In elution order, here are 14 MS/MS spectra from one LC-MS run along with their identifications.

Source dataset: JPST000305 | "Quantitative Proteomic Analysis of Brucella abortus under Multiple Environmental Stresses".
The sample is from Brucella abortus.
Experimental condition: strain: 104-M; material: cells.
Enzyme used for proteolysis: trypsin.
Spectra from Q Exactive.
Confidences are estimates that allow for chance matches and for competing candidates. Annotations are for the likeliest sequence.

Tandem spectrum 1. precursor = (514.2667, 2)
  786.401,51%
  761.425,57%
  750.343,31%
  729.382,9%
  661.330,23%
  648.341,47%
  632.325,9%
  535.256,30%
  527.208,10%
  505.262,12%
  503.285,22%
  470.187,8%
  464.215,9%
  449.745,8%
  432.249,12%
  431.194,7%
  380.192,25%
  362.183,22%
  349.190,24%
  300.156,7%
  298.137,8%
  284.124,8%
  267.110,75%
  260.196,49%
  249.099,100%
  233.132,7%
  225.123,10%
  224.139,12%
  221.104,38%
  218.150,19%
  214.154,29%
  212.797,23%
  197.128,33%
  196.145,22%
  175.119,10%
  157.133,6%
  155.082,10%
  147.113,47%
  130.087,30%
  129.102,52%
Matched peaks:
129.102  y1-H2O
130.087  y1-NH3
147.113  y1
218.150  y2
249.099  b2-H2O
267.110  b2
300.156  LAD internal
349.190  y3
362.183  b3-H2O
380.192  b3
431.194  LADM internal
449.745  y8^2
464.215  y4
505.262  prec-H2O^2
535.256  y5
648.341  y6
661.330  b6-H2O
761.425  y7
Rank 1: EHILADMAK (high, 99%)
Theoretical neutral mass: 1026.5168 Da
Precursor error: +2.0 ppm
Protein: Shikimate dehydrogenase (NADP(+)) (aroE, Q57AI9)
Measured neutral mass: 1026.519 Da

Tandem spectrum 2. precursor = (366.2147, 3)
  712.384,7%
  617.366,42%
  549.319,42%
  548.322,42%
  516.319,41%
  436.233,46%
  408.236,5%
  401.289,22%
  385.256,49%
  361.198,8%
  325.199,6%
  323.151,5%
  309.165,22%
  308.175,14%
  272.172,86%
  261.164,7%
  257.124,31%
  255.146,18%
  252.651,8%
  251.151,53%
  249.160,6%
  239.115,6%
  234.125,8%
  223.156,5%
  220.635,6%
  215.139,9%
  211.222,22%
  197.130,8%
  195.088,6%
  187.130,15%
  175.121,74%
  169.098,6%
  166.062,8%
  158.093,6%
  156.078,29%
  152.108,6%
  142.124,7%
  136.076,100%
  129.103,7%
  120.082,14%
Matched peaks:
136.076  imm. Y
158.093  y1-NH3
175.121  y1
195.088  HG internal
223.156  a2
251.151  b2
255.146  y2-NH3
272.172  y2
308.175  b3
323.151  HGQ internal
385.256  y3
408.236  a4
436.233  b4
548.322  y4
549.319  b5
712.384  b6
Rank 1: LHGQIYIPR (high, 99%)
Theoretical neutral mass: 1095.6189 Da
Precursor error: +3.1 ppm
Protein: Probable potassium transport system protein Kup (kup, Q57CC4)
Measured neutral mass: 1095.622 Da

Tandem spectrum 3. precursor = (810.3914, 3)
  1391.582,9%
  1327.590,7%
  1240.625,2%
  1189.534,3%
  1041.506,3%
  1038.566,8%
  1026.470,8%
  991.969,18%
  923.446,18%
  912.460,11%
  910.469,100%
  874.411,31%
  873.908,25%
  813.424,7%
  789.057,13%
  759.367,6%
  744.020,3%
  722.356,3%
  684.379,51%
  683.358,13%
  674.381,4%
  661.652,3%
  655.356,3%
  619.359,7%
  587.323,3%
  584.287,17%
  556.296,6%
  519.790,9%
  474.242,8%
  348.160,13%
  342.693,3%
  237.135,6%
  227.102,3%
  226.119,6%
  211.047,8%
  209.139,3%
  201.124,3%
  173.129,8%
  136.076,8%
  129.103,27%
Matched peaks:
136.076  imm. Y
173.129  a2
201.124  b2
209.139  VH-CO internal
227.102  PE internal
237.135  VH internal
342.693  y8^2
348.160  b3
474.242  y6
519.790  y11^2
556.296  a5
584.287  b5
587.323  y7
619.359  b6-CH4SO
655.356  a6
683.358  b6
684.379  y8
722.356  b7-H2O
759.367  y15^2
789.057  prec-CH4SO^3
813.424  y9
873.908  y18^2
874.411  y18^2 13C
910.469  y10
923.446  y19^2
991.969  y20^2
1026.470  b10
1038.566  y11
1041.506  y21^2
1189.534  b11
1240.625  y13
1327.590  b13-CH4SO
1391.582  b13
Rank 1: SLM(ox)VHVGGDNYSDKPEPLGGGGAR (high, 99%)
Theoretical neutral mass: 2428.1441 Da
Precursor error: +3.4 ppm
Protein: Superoxide dismutase [Cu-Zn] (sodC, P15453)
Measured neutral mass: 2428.152 Da

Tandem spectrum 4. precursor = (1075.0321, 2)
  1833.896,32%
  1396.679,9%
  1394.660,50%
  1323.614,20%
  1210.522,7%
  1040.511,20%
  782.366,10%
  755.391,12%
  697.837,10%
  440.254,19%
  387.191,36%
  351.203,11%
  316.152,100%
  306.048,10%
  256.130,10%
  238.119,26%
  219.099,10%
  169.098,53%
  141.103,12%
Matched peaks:
141.103  AP-CO internal
169.098  AP internal
219.099  y2
238.119  PAS-H2O internal
256.130  PAS internal
316.152  y3
387.191  y4
697.837  b14^2
755.391  y8
782.366  b8
1210.522  b12
1323.614  b13
1394.660  b14
1833.896  b19
Rank 1: AGPEPDSKPEAMLAPASIAPAE (fairly high, 90%)
Theoretical neutral mass: 2148.0409 Da
Precursor error: +4.1 ppm
Protein: CydA, cytochrome d ubiquinol oxidase, subunit I (cydA, Q577R6)
Measured neutral mass: 2148.050 Da

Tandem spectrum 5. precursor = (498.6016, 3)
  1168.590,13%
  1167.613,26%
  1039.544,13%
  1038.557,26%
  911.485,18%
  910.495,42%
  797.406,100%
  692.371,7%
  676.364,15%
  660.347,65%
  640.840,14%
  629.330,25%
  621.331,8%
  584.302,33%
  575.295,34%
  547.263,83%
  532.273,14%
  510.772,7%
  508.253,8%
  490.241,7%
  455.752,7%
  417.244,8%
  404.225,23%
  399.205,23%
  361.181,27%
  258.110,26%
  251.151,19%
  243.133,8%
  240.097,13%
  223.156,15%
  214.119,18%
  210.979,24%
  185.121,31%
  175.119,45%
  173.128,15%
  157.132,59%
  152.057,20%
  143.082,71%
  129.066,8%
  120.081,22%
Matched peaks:
143.082  b2
175.119  y1
214.119  b3
223.156  LH-CO internal
240.097  EQ-H2O internal
243.133  IE internal
251.151  LH internal
258.110  EQ internal
361.181  y3
399.205  y6^2
455.752  y7^2
508.253  EQLH internal
510.772  y8-H2O^2
547.263  y4
575.295  y9-H2O^2
584.302  b6
640.840  y10^2
660.347  y5
676.364  y11^2
797.406  y6
910.495  y7
1038.557  y8
1167.613  y9
Rank 1: AAAIEQLHIWGER (high, 99%)
Theoretical neutral mass: 1492.7787 Da
Precursor error: +2.9 ppm
Protein: Signal recognition particle receptor FtsY (ftsY, Q57AW4)
Measured neutral mass: 1492.783 Da

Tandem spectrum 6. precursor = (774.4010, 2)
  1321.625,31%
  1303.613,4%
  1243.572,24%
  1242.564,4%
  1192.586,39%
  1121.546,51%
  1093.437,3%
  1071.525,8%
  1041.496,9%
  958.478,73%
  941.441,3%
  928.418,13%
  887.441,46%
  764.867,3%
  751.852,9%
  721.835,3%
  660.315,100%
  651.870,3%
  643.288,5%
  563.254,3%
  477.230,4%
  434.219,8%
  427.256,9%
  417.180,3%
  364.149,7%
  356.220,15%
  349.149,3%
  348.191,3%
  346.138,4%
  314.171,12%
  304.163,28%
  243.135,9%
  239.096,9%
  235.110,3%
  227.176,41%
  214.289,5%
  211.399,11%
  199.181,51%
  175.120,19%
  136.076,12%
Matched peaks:
136.076  imm. Y
175.120  y1
199.181  a2
227.176  b2
235.110  AY internal
243.135  LE internal
314.171  LEA internal
346.138  EAY-H2O internal
349.149  YAN internal
356.220  b3
364.149  EAY internal
427.256  b4
434.219  y3
643.288  y5-NH3
660.315  y5
887.441  y7
958.478  y8
1121.546  y9
1192.586  y10
1303.613  y11-H2O
1321.625  y11
Rank 1: LLEAYANLPEC(cam)VR (high, 99%)
Theoretical neutral mass: 1546.7814 Da
Precursor error: +3.9 ppm
Protein: Hypothetical mannosyltransferase (BruAb1_0552, Q57EJ7)
Measured neutral mass: 1546.787 Da

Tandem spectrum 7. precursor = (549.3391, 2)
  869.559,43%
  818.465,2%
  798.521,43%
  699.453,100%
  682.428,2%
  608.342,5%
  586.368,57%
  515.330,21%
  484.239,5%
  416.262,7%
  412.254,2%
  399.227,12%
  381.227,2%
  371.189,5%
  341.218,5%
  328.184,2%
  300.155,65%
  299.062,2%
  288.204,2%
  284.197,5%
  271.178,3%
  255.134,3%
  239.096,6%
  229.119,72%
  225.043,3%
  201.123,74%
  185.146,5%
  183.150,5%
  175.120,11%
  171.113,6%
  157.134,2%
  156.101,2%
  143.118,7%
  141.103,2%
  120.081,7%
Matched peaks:
143.118  AV-CO internal
171.113  AV internal
175.120  y1
201.123  a2
229.119  b2
271.178  y2-NH3
284.197  LAV internal
288.204  y2
300.155  b3
341.218  VQL internal
399.227  b4
412.254  LAVQ internal
416.262  y3
515.330  y4
586.368  y5
682.428  y6-NH3
699.453  y6
798.521  y7
869.559  y8
Rank 1: DLAVLAVQLR (high, 99%)
Theoretical neutral mass: 1096.6604 Da
Precursor error: +2.9 ppm
Protein: D-alanyl-D-alanine carboxypeptidase (BruAb1_2011, Q57AM1)
Measured neutral mass: 1096.664 Da

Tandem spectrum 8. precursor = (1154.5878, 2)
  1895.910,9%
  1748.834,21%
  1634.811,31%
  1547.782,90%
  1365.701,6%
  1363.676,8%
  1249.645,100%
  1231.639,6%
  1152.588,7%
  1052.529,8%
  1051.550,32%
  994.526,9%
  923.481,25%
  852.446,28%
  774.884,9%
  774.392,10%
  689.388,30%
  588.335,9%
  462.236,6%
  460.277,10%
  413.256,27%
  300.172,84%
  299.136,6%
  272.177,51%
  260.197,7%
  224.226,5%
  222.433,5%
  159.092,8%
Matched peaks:
159.092  imm. W
260.197  y2
272.177  a2
299.136  NSP internal
300.172  b2
413.256  b3
460.277  y4
462.236  IFNS internal
588.335  y5
689.388  y6
774.392  y15^2
852.446  y7
923.481  y8
994.526  y9
1051.550  y10
1052.529  y20-H2O^2
1152.588  y11
1231.639  y12-H2O
1249.645  y12
1363.676  y13
1547.782  y15
1634.811  y16
1748.834  y17
1895.910  y18
Rank 1: WLIFNSPSNPTGAAYTQAELK (high, 99%)
Theoretical neutral mass: 2307.1535 Da
Precursor error: +3.2 ppm
Protein: Aminotransferase (aspC, Q57C18)
Measured neutral mass: 2307.161 Da

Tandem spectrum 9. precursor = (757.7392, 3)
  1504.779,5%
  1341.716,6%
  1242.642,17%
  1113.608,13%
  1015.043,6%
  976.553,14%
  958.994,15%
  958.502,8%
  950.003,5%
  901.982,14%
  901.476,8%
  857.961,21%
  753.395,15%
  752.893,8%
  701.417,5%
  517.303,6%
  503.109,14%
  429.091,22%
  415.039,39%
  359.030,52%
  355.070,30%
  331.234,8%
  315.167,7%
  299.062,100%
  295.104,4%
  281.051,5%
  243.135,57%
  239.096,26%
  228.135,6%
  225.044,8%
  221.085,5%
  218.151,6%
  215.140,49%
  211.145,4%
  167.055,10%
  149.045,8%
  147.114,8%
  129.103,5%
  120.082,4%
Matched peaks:
120.082  imm. F
129.103  y1-H2O
147.114  y1
215.140  a2
218.151  y2
243.135  b2
315.167  INS internal
331.234  y3
517.303  y5
701.417  y7
752.893  y13^2
857.961  y15^2
901.476  y16^2
901.982  y16^2 13C
958.502  y17^2
976.553  y9
1015.043  y18^2
1113.608  y10
1242.642  y11
1341.716  y12
1504.779  y13
Rank 1: LEINSPLYVEHFQAIADLAK (high, 99%)
Theoretical neutral mass: 2270.1947 Da
Precursor error: +0.5 ppm
Protein: sn-glycerol-3-phosphate-binding periplasmic protein UgpB (ugpB, Q578E6)
Measured neutral mass: 2270.196 Da

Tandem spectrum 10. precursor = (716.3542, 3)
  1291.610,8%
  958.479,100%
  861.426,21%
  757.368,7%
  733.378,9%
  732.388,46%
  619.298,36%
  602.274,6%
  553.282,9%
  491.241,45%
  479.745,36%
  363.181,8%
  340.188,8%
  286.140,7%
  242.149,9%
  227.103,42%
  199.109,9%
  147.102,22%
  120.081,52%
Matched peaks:
120.081  imm. F
199.109  PE-CO internal
227.103  PE internal
242.149  LQ internal
286.140  VGE internal
340.188  PEL internal
363.181  y3
479.745  y9^2
491.241  y5
553.282  y10^2
602.274  y6-NH3
619.298  y6
732.388  y7
757.368  b7
861.426  y8
958.479  y9
1291.610  y12
Rank 1: ADLQTEVVGEFPELQGAMGR (fairly high, 90%)
Theoretical neutral mass: 2146.0365 Da
Precursor error: +2.0 ppm
Protein: Glycine--tRNA ligase beta subunit (glyS, Q57EW1)
Measured neutral mass: 2146.041 Da

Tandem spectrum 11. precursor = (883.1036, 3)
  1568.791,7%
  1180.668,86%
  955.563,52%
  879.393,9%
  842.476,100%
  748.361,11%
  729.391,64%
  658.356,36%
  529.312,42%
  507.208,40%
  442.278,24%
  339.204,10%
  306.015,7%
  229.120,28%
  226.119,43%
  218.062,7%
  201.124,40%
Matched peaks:
201.124  a2
218.062  GC(cam) internal
226.119  PQ internal
229.120  b2
339.204  PQI internal
442.278  y4
507.208  b4
529.312  y5
658.356  y6
729.391  y7
748.361  b7
842.476  y8
879.393  b8
955.563  y9
1180.668  y11
1568.791  y15
Rank 1: DIYDIAGMVTGC(cam)GNPQILAESPVAR (high, 99%)
Theoretical neutral mass: 2646.2782 Da
Precursor error: +4.1 ppm
Protein: Amidase domain-containing protein (BruAb2_0098, Q579Y5)
Measured neutral mass: 2646.289 Da

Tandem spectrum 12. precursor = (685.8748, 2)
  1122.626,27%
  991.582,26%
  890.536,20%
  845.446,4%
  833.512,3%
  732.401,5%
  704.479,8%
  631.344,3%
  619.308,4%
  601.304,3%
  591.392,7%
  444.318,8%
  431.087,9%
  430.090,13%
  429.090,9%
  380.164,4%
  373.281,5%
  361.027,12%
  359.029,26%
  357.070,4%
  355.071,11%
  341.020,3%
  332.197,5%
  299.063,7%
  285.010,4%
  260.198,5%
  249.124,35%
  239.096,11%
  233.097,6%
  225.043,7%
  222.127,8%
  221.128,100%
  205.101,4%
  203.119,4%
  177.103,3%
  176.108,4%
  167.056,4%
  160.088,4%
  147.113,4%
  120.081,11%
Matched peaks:
120.081  imm. F
147.113  y1
205.101  MT-CO internal
221.128  a2
233.097  MT internal
249.124  b2
260.198  y2
332.197  LFA internal
373.281  y3
380.164  b3
444.318  y4
591.392  y5
704.479  y6
833.512  y7
890.536  y8
991.582  y9
1122.626  y10
Rank 1: TFMTGELFALLK (high, 99%)
Theoretical neutral mass: 1369.7316 Da
Precursor error: +2.5 ppm
Protein: DgoK, 2-dehydro-3-deoxygalactonokinase (dgoK, Q579F6)
Measured neutral mass: 1369.735 Da

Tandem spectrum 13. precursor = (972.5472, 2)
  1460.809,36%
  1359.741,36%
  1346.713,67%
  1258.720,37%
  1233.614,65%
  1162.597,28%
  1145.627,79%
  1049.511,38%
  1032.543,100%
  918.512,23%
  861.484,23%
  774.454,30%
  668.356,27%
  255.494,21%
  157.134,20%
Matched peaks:
157.134  a2
668.356  b7-H2O
774.454  y6
861.484  y7
918.512  y8
1032.543  y9
1145.627  y10
1258.720  y11
1359.741  y12
1460.809  y13
Rank 1: ALLDATTLINGSPLEFIR (fairly high, 90%)
Theoretical neutral mass: 1943.0728 Da
Precursor error: +3.6 ppm
Protein: Hypothetical membrane protein (BruAb2_0639, Q577Y4)
Measured neutral mass: 1943.080 Da

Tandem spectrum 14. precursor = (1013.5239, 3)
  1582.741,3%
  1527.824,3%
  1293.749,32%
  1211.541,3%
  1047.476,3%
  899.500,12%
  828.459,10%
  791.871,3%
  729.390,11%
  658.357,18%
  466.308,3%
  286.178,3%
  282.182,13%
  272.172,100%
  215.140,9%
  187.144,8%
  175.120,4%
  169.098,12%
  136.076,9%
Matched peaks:
136.076  imm. Y
169.098  PA internal
175.120  y1
187.144  a2
215.140  b2
272.172  y2
282.182  PAI internal
286.178  b3
658.357  y6
729.390  y7
828.459  y8
899.500  y9
1211.541  b11
1293.749  y13
1582.741  b15
Rank 1: TIASYSPYDNVTAQAYPAILAVAGLTDPR (fairly high, 90%)
Theoretical neutral mass: 3037.5397 Da
Precursor error: +3.4 ppm
Protein: PtrB, protease (ptrB, Q57EG6)
Measured neutral mass: 3037.550 Da